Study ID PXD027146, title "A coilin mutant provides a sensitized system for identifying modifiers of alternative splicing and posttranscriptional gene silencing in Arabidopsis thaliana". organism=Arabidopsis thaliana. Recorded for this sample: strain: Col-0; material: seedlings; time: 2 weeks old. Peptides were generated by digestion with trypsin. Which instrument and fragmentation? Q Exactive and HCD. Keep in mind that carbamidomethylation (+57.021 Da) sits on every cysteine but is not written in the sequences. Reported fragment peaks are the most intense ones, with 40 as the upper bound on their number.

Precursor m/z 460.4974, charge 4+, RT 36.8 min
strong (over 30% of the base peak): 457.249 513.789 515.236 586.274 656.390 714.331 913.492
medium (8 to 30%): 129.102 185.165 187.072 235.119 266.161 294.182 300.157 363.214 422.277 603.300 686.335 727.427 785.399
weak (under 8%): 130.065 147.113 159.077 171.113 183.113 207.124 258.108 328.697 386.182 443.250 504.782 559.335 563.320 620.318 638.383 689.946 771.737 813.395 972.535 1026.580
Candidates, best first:
* RGWDAQVLGEAPHKFK: 99%
PTMs: none | Molecular formula: C84H127N25O22 | Theoretical neutral mass: 1837.9588 Da | Error: +0.9 ppm | Bonds covered: 11 of 15 | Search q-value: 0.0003 | Neutral mass: 1837.960 Da
Peak annotations: b4 (515.24), b6 (714.33), b5 (586.27), y5 (656.39), y8 (913.49), y8(2+) (457.25), y9(2+) (513.79), y6 (727.43), int(DA) (187.07), y1-H2O (129.10), a6 (686.34), y2 (294.18), int(PH) (235.12), int(HK) (266.16), int(PHK) (363.21), y3 (422.28), int(LGE) (300.16), y4 (559.34), y9 (1026.58), int(DA-CO) (159.08), b7 (813.40), int(LG) (171.11), int(GEA) (258.11), y5(2+) (328.70), int(PH-CO) (207.12), y1 (147.11), y9-H2O(2+) (504.78), y10(2+) (563.32)